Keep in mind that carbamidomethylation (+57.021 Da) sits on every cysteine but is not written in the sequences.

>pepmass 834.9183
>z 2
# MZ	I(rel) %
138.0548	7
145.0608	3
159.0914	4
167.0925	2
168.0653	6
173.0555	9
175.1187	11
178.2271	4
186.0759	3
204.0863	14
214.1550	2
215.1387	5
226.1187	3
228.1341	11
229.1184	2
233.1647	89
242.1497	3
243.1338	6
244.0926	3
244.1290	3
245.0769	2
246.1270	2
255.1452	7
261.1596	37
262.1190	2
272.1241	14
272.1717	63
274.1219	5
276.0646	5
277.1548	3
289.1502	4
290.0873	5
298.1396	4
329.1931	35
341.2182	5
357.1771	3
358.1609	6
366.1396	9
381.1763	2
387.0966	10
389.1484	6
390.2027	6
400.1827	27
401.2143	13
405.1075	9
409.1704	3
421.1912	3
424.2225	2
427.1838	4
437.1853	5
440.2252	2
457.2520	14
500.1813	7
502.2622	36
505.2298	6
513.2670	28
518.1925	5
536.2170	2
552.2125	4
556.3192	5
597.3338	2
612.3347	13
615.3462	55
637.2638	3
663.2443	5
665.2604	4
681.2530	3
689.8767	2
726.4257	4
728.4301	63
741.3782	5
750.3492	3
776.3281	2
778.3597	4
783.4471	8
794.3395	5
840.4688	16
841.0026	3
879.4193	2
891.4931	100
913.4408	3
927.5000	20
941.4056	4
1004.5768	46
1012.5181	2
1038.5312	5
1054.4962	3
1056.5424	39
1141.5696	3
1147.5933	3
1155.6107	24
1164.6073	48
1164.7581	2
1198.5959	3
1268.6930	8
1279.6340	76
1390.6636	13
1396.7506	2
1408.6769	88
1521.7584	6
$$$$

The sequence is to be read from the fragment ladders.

The neutral mass of the precursor (m/z 834.9183, 2+) is 1667.822 Da.

Starting from water plus a proton (19.018), the y series reads from the C-terminus:
y1 175.1187: +156.1009 = R
y2 272.1717: +97.0530 = P
y3 401.2143: +129.0426 = E
y4 502.2622: +101.0479 = T
y5 615.3462: +113.0840 = L/I
y6 728.4301: +113.0839 = L/I
y7 891.4931: +163.0630 = Y
y8 1004.5768: +113.0837 = L/I
y9 1164.6073: +160.0305 = C(+57.02)
y10 1279.6340: +115.0267 = D
y11 1408.6769: +129.0429 = E
y12 1521.7584: +113.0815 = L/I
Interval from the last y ion to the full peptide (MH+): 147.07 = F

From the N-terminus, the b series, with one proton (1.007) as its origin:
b2 261.1596: +260.1523 = tentatively F + L/I, order unknown
b3 390.2027: +129.0431 = E
b4 505.2298: +115.0271 = D
b5 665.2604: +160.0306 = C(+57.02)
b7 941.4056: +276.1452 = tentatively L/I + Y, order unknown
b8 1054.4962: +113.0906 = L/I

The peptide FLEDCLYLLTEPR is the match, with a theoretical mass of 1667.823 Da. These steps cannot tell L from I.

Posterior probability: 99%
Interpreted peaks: 891.4931 y7+, 233.1647 a2+, 1408.6769 y11+, 1279.6340 y10+, 272.1717 y2+, 728.4301 y6+, 615.3462 y5+, 1164.6073 y9+, 1004.5768 y8+, 261.1596 b2+, 502.2622 y4+, 401.2143 y3+, 1390.6636 y11-H2O+, 175.1187 y1+, 387.0966 internal EDC-H2O, 405.1075 internal EDC, 255.1452 y2-NH3+, 389.1484 internal DCL, 505.2298 b4+, 243.1338 internal LE, 358.1609 internal LED, 1521.7584 y12+, 390.2027 b3+, 274.1219 internal CL, 518.1925 internal LEDC, 437.1853 internal CLY, 276.0646 internal DC, 215.1387 internal LT, 941.4056 b7+, 552.2125 internal DCLY, 665.2604 b5+, 637.2638 a5+, 277.1548 internal LY, 1054.4962 b8+, 597.3338 y5-H2O+, 245.0769 internal ED, 246.1270 internal CL-CO